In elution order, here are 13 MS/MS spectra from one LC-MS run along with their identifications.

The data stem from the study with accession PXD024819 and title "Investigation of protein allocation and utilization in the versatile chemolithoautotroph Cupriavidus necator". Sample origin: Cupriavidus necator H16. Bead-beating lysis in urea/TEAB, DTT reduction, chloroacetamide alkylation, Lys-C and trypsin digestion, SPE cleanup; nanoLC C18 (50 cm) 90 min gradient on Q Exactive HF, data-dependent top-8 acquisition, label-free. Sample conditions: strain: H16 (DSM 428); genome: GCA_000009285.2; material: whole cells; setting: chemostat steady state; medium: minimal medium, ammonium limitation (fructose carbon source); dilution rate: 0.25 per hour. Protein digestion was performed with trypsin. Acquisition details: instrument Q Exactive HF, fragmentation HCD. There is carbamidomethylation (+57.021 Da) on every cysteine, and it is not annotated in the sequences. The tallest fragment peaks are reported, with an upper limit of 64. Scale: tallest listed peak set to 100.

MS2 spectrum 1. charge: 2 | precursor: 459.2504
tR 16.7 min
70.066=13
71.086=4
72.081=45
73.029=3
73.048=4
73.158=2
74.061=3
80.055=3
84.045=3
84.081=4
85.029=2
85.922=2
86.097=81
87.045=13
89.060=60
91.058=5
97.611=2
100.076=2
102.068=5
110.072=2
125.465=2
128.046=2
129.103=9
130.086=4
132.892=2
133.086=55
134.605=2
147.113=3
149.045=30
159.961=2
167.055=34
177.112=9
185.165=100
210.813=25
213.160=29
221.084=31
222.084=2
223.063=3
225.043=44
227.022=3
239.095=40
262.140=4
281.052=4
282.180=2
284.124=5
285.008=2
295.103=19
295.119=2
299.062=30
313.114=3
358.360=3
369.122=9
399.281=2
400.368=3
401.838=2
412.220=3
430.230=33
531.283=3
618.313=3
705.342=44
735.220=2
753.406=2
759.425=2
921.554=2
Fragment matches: y1 at 147.113, y2 at 262.140, y4 at 430.230, y5 at 531.283, y6 at 618.313, y7 at 705.342, b2 at 213.160, y1-H2O at 129.103, y1-NH3 at 130.086, y4-H2O at 412.220, b3-H2O at 282.180, a2 at 185.165, int(PAD) at 284.124, P immonium at 70.066, V immonium at 72.081, T immonium at 74.061, K-NH3 immonium at 84.081, L/I immonium at 86.097
Best match: LVSSTPADK
Estimated confidence: 99%
Mods: none
Calculated mass: 916.4866 Da
Protein's organism: Cupriavidus necator
Precursor neutral mass: 916.486 Da
Order taken from the database: L1-V2, P6-A7

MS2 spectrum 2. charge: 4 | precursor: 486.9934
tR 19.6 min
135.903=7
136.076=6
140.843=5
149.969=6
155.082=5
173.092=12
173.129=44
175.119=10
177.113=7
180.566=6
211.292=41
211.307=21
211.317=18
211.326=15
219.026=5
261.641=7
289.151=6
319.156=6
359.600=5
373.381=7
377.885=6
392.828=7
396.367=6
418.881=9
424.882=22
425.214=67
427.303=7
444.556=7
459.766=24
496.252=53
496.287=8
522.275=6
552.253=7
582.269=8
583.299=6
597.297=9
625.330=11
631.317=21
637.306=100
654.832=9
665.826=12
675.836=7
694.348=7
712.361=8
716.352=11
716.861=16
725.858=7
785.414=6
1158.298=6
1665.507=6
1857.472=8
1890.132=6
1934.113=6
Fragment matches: y1 at 175.119, y3 at 425.214, y4 at 496.252, y5 at 597.297, y11++ at 654.832, b4 at 522.275, b4++ at 261.641, b5 at 637.306, b5++ at 319.156, b10++ at 631.317, b6-H2O at 716.352, b11-H2O++ at 665.826, int(TA-H2O) at 155.082, int(TA) at 173.092, int(PRLE) at 496.287, int(PRLEE) at 625.330, int(PRLEES) at 712.361, Y immonium at 136.076
Best match: LRHDDPRLEESTASYR
Estimated confidence: 90%
Mods: none
Calculated mass: 1943.9450 Da
Protein's organism: Cupriavidus necator
Precursor neutral mass: 1943.944 Da
Order taken from the database: L1-D4, P6-E10, S14-Y15

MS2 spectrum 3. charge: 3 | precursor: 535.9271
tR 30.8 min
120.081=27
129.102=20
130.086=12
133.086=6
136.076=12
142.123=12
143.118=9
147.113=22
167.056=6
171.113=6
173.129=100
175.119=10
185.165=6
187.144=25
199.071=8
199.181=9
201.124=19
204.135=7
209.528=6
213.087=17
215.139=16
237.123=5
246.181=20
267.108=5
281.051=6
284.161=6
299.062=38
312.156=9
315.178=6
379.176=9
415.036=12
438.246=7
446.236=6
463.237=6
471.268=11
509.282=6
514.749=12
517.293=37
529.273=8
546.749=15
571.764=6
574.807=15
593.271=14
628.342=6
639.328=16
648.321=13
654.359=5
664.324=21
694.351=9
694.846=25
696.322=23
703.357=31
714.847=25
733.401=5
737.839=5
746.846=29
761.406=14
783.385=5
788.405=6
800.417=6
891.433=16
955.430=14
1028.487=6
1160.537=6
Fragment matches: y1 at 175.119, y3 at 379.176, y7 at 783.385, y9 at 955.430, y10++ at 546.749, y13++ at 696.322, y14++ at 746.846, b2 at 215.139, y3-CH4SO at 315.178, y5-CH4SO at 471.268, y9-CH4SO at 891.433, y10-CH4SO at 1028.487, y10-CH4SO++ at 514.749, y13-CH4SO++ at 664.324, y14-CH4SO++ at 714.847, y14-H2O++ at 737.839, a2 at 187.144, F immonium at 120.081
Best match: ITGIEHGDTFGVGM[+15.9949]R
Estimated confidence: 99%
Mods: oxidation on M14
Calculated mass: 1604.7617 Da
Protein's organism: Cupriavidus necator
Precursor neutral mass: 1604.759 Da
Order taken from the database: G3-E5, G7-D8, T9-V12, G13-M14

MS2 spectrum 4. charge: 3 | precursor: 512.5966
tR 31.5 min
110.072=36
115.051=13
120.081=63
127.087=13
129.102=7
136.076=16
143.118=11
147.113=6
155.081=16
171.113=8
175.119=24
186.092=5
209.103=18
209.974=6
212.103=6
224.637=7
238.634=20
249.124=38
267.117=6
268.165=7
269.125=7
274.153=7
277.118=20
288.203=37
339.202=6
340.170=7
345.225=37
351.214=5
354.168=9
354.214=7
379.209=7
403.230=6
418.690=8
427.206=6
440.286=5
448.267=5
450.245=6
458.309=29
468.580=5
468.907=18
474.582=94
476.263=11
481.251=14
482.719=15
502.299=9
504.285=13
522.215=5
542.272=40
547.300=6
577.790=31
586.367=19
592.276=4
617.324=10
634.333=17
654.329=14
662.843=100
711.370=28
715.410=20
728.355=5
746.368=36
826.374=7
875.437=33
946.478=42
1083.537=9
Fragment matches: y1 at 175.119, y2 at 288.203, y3 at 345.225, y4 at 458.309, y5 at 586.367, y6 at 715.410, y7 at 875.437, y8 at 946.478, y9 at 1083.537, y9++ at 542.272, y10++ at 577.790, y11++ at 634.333, y12++ at 662.843, y13++ at 711.370, y13+++ at 474.582, b2 at 115.051, b3 at 212.103, b4 at 269.125, y12-NH3++ at 654.329, int(GP-CO) at 127.087, int(GL-CO) at 143.118, int(GP) at 155.081, int(GL) at 171.113, int(AH) at 209.103, int(PGL) at 268.165, int(PGLA) at 339.202, int(GLAH) at 379.209, int(PGLAH) at 476.263, int(PGLAHA) at 547.300, H immonium at 110.072
Best match: GGPGLAHACEQLGLR
Estimated confidence: 99%
Mods: only the fixed ones
Calculated mass: 1534.7674 Da
Protein's organism: Cupriavidus necator
Precursor neutral mass: 1534.768 Da
Order taken from the database: none

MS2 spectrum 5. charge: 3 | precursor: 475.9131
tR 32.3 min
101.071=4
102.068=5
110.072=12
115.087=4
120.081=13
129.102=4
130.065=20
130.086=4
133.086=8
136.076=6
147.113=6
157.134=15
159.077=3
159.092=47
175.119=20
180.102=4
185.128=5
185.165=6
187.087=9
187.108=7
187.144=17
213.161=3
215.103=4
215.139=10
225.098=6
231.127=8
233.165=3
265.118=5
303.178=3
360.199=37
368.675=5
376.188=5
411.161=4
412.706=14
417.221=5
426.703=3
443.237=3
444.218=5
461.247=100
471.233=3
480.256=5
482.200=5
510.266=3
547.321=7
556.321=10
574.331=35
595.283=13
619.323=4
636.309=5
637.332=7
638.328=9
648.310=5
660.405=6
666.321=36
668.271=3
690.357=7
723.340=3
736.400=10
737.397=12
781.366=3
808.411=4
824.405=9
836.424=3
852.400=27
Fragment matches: y1 at 175.119, y2 at 303.178, y3 at 360.199, y4 at 461.247, y4++ at 231.127, y5 at 574.331, b2 at 185.128, b5 at 480.256, b6 at 595.283, b7 at 666.321, b8 at 852.400, b8++ at 426.703, y4-H2O at 443.237, y4-NH3 at 444.218, y5-H2O at 556.321, b7-H2O at 648.310, a2 at 157.134, a7 at 638.328, a8 at 824.405, int(TG) at 159.077, int(LT-CO) at 187.144, int(LT) at 215.139, int(SH) at 225.098, int(SHAD) at 411.161, Q immonium at 101.071, H immonium at 110.072, W immonium at 159.092
Best match: ALSHADAWLTGQR
Estimated confidence: 99%
Mods: none
Calculated mass: 1424.7161 Da
Protein's organism: Cupriavidus necator
Precursor neutral mass: 1424.717 Da
Order taken from the database: A1-L2, S3-A5

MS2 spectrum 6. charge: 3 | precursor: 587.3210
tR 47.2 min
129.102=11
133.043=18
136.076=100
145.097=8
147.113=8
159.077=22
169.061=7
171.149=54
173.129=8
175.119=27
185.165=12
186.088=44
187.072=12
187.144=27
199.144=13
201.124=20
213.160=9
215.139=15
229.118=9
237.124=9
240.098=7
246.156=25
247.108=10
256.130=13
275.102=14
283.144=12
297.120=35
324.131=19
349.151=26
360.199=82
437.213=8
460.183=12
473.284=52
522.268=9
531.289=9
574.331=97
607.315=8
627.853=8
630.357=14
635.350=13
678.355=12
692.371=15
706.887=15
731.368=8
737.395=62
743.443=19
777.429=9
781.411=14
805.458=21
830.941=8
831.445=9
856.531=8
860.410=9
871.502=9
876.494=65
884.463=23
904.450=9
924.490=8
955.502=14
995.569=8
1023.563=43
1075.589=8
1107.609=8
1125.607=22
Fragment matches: y1 at 175.119, y3 at 360.199, y4 at 473.284, y5 at 574.331, y6 at 737.395, y7 at 884.463, y8 at 955.502, y10 at 1125.607, y14++ at 781.411, y15++ at 830.941, b2 at 199.144, b5 at 522.268, b6 at 635.350, b7 at 692.371, b8 at 805.458, b9 at 876.494, b10 at 1023.563, a2 at 171.149, a10 at 995.569, int(GQ) at 186.088, int(TL-CO) at 187.144, int(TL) at 215.139, int(GEH) at 324.131, int(GEHI) at 437.213, Y immonium at 136.076, y15++ isotope at 831.445
Best match: VVGEHIGLAFYTLGQR
Estimated confidence: 99%
Mods: none
Calculated mass: 1758.9417 Da
Protein's organism: Cupriavidus necator
Precursor neutral mass: 1758.941 Da
Order taken from the database: G3-H5, G14-Q15
Apparently also in the isolation window: DACSAFGGHIIVGLDAR, 3+, precursor 586.96. Ions: b2 at 187.072, y2 at 246.156, y5 at 531.289, y6 at 630.357, y7 at 743.443, y8 at 856.531

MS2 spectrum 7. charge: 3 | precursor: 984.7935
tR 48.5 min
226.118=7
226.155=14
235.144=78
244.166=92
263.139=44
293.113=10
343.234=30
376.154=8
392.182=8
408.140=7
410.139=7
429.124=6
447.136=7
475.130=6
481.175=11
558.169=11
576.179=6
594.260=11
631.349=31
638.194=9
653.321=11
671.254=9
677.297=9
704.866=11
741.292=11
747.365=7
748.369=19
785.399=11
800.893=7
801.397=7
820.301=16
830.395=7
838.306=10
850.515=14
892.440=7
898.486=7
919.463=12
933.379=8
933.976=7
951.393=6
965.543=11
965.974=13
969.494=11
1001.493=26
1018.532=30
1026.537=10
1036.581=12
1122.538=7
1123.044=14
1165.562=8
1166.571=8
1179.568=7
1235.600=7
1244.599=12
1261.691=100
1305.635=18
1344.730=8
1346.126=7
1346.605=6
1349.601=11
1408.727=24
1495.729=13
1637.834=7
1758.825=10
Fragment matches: y2 at 244.166, y3 at 343.234, y8 at 850.515, y9 at 965.543, y10 at 1036.581, y12 at 1261.691, y12++ at 631.349, y13 at 1408.727, y13++ at 704.866, y16++ at 892.440, y17++ at 965.974, y18++ at 1001.493, b2 at 263.139, b3 at 392.182, b7 at 838.306, b8 at 951.393, y2-H2O at 226.155, y13-CH4SO at 1344.730, y17-CH4SO++ at 933.976, y18-CH4SO++ at 969.494, b7-H2O at 820.301, b8-H2O at 933.379, b24-NH3++ at 1346.605, a2 at 235.144, int(PQ) at 226.118, int(YE) at 293.113, int(M[+15.9949]DI) at 376.154, int(YED) at 408.140, int(FM[+15.9949]D) at 410.139, int(DDDT) at 447.136, int(EDDD) at 475.130, int(AFM[+15.9949]D) at 481.175
Best match: VYEDDDTIAFM[+15.9949]DIM[+15.9949]PQADGHTLVVPK
Estimated confidence: 99%
Mods: oxidation on M11 and oxidation on M14
Calculated mass: 2951.3569 Da
Protein's organism: Cupriavidus necator
Precursor neutral mass: 2951.359 Da
Order taken from the database: V1-Y2, D4-T7, M11-I13, P15-Q16, G19-V23, P25-K26

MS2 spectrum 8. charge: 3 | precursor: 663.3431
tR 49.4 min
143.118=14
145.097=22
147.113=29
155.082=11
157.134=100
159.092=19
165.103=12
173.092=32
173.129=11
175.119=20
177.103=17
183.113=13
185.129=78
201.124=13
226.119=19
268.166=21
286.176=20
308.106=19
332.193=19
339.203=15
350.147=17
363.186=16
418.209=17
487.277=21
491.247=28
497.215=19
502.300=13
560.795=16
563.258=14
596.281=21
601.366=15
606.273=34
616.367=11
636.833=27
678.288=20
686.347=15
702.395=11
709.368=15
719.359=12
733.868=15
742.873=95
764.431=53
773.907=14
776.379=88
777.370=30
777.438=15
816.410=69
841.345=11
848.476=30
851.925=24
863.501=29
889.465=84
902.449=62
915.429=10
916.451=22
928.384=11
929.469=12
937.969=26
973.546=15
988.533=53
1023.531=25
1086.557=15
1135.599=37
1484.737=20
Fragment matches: y1 at 147.113, y3 at 363.186, y4 at 491.247, y5 at 606.273, y6 at 719.359, y7 at 776.379, y8 at 889.465, y9 at 988.533, y10 at 1135.599, y11++ at 636.833, y13 at 1484.737, y13++ at 742.873, y14++ at 816.410, y15++ at 851.925, y16++ at 902.449, y17++ at 937.969, b2 at 185.129, b3 at 286.176, y3-H2O++ at 173.092, y13-H2O++ at 733.868, b3-H2O at 268.166, b4-H2O at 339.203, b8-H2O++ at 418.209, a2 at 157.134, int(PDH) at 350.147, int(FPDH) at 497.215, int(PDHFV) at 596.281, int(PDHFVI) at 709.368
Best match: LATAFPDHFVIGIDQSEK
Estimated confidence: 99%
Mods: none
Calculated mass: 1987.0051 Da
Protein's organism: Cupriavidus necator
Precursor neutral mass: 1987.007 Da
Order taken from the database: P6-D7, S16-E17

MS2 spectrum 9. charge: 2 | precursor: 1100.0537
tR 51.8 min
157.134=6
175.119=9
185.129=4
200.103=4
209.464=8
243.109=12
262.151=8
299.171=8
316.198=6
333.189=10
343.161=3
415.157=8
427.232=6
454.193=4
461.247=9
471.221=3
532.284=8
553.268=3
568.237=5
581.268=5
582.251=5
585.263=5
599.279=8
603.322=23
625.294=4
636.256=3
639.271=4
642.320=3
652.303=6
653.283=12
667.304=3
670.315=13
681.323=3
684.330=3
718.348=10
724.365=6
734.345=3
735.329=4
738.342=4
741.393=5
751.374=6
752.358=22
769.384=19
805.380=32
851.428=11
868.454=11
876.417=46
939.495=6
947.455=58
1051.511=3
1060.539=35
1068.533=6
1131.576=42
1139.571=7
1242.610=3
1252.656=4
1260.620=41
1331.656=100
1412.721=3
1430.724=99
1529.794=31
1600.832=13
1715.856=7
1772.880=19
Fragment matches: y1 at 175.119, y2 at 262.151, y3 at 333.189, y4 at 461.247, y5 at 532.284, y6 at 603.322, y7 at 718.348, y8 at 805.380, y9 at 876.417, y10 at 947.455, y11 at 1060.539, y12 at 1131.576, y13 at 1260.620, y14 at 1331.656, y15 at 1430.724, y16 at 1529.794, y17 at 1600.832, y18 at 1715.856, y19 at 1772.880, b2 at 185.129, b3 at 299.171, b4 at 427.232, b6 at 599.279, b7 at 670.315, b8 at 769.384, b9 at 868.454, b10 at 939.495, b11 at 1068.533, b12 at 1139.571, b13 at 1252.656, y13-H2O at 1242.610, y15-H2O at 1412.721, b6-H2O at 581.268, b6-NH3 at 582.251, b7-H2O at 652.303, b7-NH3 at 653.283, b8-H2O at 751.374, b8-NH3 at 752.358, b9-NH3 at 851.428, b11-NH3 at 1051.511, a2 at 157.134, a7 at 642.320, a8 at 741.393, int(AQ) at 200.103, int(NQ) at 243.109, int(GDAV) at 343.161, int(NQGD) at 415.157
Best match: ALNQGDAVVAEALAASDAAQASR
Estimated confidence: 99%
Mods: none
Calculated mass: 2198.0927 Da
Protein's organism: Cupriavidus necator
Precursor neutral mass: 2198.093 Da
Order taken from the database: A1-L2

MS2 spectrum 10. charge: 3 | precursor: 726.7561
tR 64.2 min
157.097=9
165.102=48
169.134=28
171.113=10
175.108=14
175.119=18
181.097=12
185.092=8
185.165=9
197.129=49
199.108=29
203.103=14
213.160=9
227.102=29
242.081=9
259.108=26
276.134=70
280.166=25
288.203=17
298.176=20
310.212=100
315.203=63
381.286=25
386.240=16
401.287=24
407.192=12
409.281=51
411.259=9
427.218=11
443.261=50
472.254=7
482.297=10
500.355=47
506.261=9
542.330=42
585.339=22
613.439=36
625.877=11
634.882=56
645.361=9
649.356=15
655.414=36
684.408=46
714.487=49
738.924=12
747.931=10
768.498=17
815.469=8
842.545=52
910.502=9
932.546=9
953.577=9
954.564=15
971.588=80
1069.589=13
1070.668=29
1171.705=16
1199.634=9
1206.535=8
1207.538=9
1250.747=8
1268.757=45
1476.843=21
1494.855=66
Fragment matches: y1 at 175.119, y2 at 288.203, y3 at 401.287, y4 at 500.355, y5 at 613.439, y6 at 714.487, y7 at 842.545, y8 at 971.588, y10 at 1171.705, y11 at 1268.757, y11++ at 634.882, y13 at 1494.855, y13++ at 747.931, b2 at 276.134, b4 at 472.254, b5 at 585.339, b6 at 684.408, b8 at 910.502, y8-H2O at 953.577, y8-NH3 at 954.564, y11-H2O at 1250.747, y11-H2O++ at 625.877, y13-H2O at 1476.843, y13-H2O++ at 738.924, b2-NH3 at 259.108, int(PV-CO) at 169.134, int(PT-CO) at 171.113, int(PT-H2O) at 181.097, int(VL-CO) at 185.165, int(PV) at 197.129, int(PT) at 199.108, int(VL) at 213.160, int(PE) at 227.102, int(PTV-H2O) at 280.166, int(PTV) at 298.176, int(PVL) at 310.212, int(PVLV) at 409.281, int(EPTV) at 427.218
Best match: FQPVLVPEPTVEQTIVILR
Estimated confidence: 99%
Mods: none
Calculated mass: 2177.2460 Da
Protein's organism: Cupriavidus necator
Precursor neutral mass: 2177.246 Da
Order taken from the database: F1-Q2, P3-V4, P7-E8, T10-V11
Apparently also in the isolation window: TTPSIIAYMEDGEILVGAPAK, 3+, precursor 726.05. Ions: b2 at 203.103, y3 at 315.203, y4 at 386.240, y5 at 443.261, y6 at 542.330, y7 at 655.414, y8 at 768.498, y11 at 1069.589

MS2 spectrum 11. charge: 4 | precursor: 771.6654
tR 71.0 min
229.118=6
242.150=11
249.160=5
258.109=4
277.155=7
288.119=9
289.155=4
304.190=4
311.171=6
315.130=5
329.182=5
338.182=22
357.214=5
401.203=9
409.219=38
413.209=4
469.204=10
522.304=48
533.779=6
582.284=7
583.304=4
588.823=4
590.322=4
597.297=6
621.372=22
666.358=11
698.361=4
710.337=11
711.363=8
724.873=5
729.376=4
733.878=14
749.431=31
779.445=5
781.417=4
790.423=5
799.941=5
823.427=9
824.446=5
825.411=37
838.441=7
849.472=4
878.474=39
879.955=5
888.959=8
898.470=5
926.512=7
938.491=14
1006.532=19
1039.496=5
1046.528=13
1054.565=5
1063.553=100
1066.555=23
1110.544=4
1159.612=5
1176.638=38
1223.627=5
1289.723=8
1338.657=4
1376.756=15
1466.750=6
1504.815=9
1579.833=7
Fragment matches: y2 at 338.182, y3 at 409.219, y4 at 522.304, y5 at 621.372, y6 at 749.431, y7 at 878.474, y8 at 1006.532, y9 at 1063.553, y10 at 1176.638, y10++ at 588.823, y11 at 1289.723, y12 at 1376.756, y13 at 1504.815, b2 at 229.118, b3 at 357.214, b9 at 825.411, b9++ at 413.209, b10 at 938.491, b11 at 1066.555, b11++ at 533.779, b12++ at 590.322, b14++ at 698.361, b15 at 1466.750, b15++ at 733.878, b16 at 1579.833, b16++ at 790.423, y9-NH3 at 1046.528, y10-NH3 at 1159.612, b7-H2O++ at 311.171, b15-H2O++ at 724.873, b16-H2O++ at 781.417, b18-H2O++ at 888.959, b24-NH3++ at 1223.627, int(LQ) at 242.150, int(QE) at 258.109, int(TDA) at 288.119, int(GQE) at 315.130, int(IQS) at 329.182, int(LTDA) at 401.203, int(PGAGGE) at 469.204
Best match: DLKPGAGGELQLTDAIQSLLGQEQVLAYR
Estimated confidence: 99%
Mods: none
Calculated mass: 3082.6299 Da
Protein's organism: Cupriavidus necator
Precursor neutral mass: 3082.632 Da
Order taken from the database: D1-L2, P4-E9, T13-D14, Y28-R29

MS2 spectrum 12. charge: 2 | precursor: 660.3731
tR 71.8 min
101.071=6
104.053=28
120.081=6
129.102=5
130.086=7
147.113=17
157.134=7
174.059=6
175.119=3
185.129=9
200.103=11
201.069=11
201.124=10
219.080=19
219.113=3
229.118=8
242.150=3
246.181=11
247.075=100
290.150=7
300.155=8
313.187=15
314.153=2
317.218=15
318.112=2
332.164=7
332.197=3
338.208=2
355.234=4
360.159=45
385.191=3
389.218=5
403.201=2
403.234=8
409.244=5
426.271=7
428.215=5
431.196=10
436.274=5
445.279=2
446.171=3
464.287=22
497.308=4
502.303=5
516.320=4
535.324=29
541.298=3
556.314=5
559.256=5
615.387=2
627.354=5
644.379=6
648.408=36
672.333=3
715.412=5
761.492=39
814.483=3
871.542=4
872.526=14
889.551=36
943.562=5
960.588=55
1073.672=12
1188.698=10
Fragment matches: y1 at 147.113, y2 at 246.181, y3 at 317.218, y4 at 464.287, y5 at 535.324, y6 at 648.408, y7 at 761.492, y8 at 889.551, y8++ at 445.279, y9 at 960.588, y10 at 1073.672, y11 at 1188.698, b2 at 247.075, b3 at 360.159, b4 at 431.196, b5 at 559.256, b6 at 672.333, y1-H2O at 129.102, y1-NH3 at 130.086, y8-NH3 at 872.526, y9-NH3 at 943.562, a2 at 219.080, a3 at 332.164, a4 at 403.201, int(IA-CO) at 157.134, int(IA) at 185.129, int(AQ) at 200.103, int(DI-CO) at 201.124, int(AF) at 219.113, int(DI) at 229.118, int(QL) at 242.150, int(AFA) at 290.150, int(DIA) at 300.155, int(IAQ) at 313.187, int(LAF) at 332.197, int(QLL) at 355.234, int(AFAV) at 389.218, int(LAFA) at 403.234, int(IAQL) at 426.271, int(DIAQ) at 428.215, Q immonium at 101.071, M immonium at 104.053, F immonium at 120.081
Best match: MDIAQLLAFAVK
Estimated confidence: 99%
Mods: none
Calculated mass: 1318.7319 Da
Protein's organism: Cupriavidus necator
Precursor neutral mass: 1318.732 Da
Order taken from the database: none

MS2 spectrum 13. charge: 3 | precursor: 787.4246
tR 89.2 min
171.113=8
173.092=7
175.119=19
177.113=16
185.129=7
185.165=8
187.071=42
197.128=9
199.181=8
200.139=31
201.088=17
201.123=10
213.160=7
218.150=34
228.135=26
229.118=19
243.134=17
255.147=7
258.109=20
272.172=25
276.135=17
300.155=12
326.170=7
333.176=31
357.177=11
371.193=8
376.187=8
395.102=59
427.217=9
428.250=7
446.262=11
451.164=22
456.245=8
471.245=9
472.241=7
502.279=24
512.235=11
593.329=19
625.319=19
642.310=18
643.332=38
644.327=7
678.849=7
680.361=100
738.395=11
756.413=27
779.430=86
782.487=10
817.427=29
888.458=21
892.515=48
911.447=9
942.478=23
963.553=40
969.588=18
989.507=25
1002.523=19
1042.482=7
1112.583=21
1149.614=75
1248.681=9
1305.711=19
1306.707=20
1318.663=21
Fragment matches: y2 at 218.150, y3 at 333.176, y4 at 446.262, y5 at 593.329, y6 at 680.361, y7 at 779.430, y8 at 892.515, y9 at 963.553, y11 at 1149.614, y12 at 1248.681, y13 at 1305.711, b2 at 229.118, b4 at 471.245, b6 at 643.332, b7 at 756.413, b9 at 942.478, b11 at 1112.583, y2-H2O at 200.139, y4-H2O at 428.250, b6-H2O at 625.319, a2 at 201.123, int(IG) at 171.113, int(TA) at 173.092, int(AI) at 185.129, int(LV-CO) at 185.165, int(GE) at 187.071, int(EA) at 201.088, int(LV) at 213.160, int(LE) at 243.134, int(GEA) at 258.109, int(IGE) at 300.155, int(GELG) at 357.177, int(AIGE) at 371.193, int(FLD) at 376.187, y13 isotope at 1306.707
Best match: LDLETAIGELGVGEALVSFLDAK
Estimated confidence: 99%
Mods: none
Calculated mass: 2359.2523 Da
Protein's organism: Cupriavidus necator
Precursor neutral mass: 2359.252 Da
Order taken from the database: L1-D2, L3-E4, T5-A6, G8-E9, G13-E14, A22-K23